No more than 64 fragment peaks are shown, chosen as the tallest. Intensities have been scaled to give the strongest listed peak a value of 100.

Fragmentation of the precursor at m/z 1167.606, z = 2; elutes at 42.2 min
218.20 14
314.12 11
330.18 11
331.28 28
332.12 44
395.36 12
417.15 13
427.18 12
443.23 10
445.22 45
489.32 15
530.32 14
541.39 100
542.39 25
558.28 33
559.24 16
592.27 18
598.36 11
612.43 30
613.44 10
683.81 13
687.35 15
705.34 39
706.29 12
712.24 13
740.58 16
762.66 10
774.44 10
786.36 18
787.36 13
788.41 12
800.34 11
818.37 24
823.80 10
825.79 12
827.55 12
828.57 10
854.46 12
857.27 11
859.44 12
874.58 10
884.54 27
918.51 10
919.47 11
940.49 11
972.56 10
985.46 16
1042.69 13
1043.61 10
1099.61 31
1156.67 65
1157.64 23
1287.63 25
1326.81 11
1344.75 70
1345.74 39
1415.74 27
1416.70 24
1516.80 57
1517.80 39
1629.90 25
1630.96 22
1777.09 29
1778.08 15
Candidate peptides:
1. DTDLLFLTAGMGGGTGSGAAPIIAK (very strong)
Mods: none
Molecular formula: C102H168N26O34S
Calculated mass: 2333.1937 Da
Bonds covered: 19 of 24
Precursor neutral mass: 2333.197 Da
Residues whose order the peaks leave open: D1-D3, G18-A19, P21-I22, A24-K25
Peaks accounted for: 541.39 [y5], 1344.75 [y16], 1156.67 [y14], 1516.80 [y18], 445.22 [b4], 332.12 [b3], 1345.74 [y16 isotope], 705.34 [b6], 1517.80 [y18 isotope], 558.28 [b5], 1099.61 [y13], 612.43 [y6], 1777.09 [y20], 331.28 [y3], 1415.74 [y17], 884.54 [y10], 1287.63 [y15], 1629.90 [y19], 542.39 [y5 isotope], 818.37 [b7], 1416.70 [y17 isotope], 1157.64 [y14 isotope], 1630.96 [y19 isotope], 559.24 [b5 isotope], 740.58 [y8], 985.46 [y11], 687.35 [b6-H2O], 1778.08 [y20 isotope], 530.32 [a5], 218.20 [y2], 417.15 [a4], 1042.69 [y12], 706.29 [b6 isotope], 827.55 [y9], 427.18 [b4-H2O], 314.12 [b3-H2O], 919.47 [b8], 800.34 [b7-H2O], 972.56 [b9-H2O], 1043.61 [y12 isotope], 613.44 [y6 isotope]

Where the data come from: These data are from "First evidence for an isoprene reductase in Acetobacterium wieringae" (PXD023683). Sample conditions: organism: enrichment culture (Acetobacterium wieringae and Comamonas sp.); material: cells; medium: H2/bicarbonate minimal medium; treatment: no isoprene; time: 10 days. The digesting enzyme was trypsin. Note that the data were acquired on Orbitrap Fusion Lumos with HCD fragmentation. Low-resolution MS/MS; allow 0.5 m/z on fragment masses.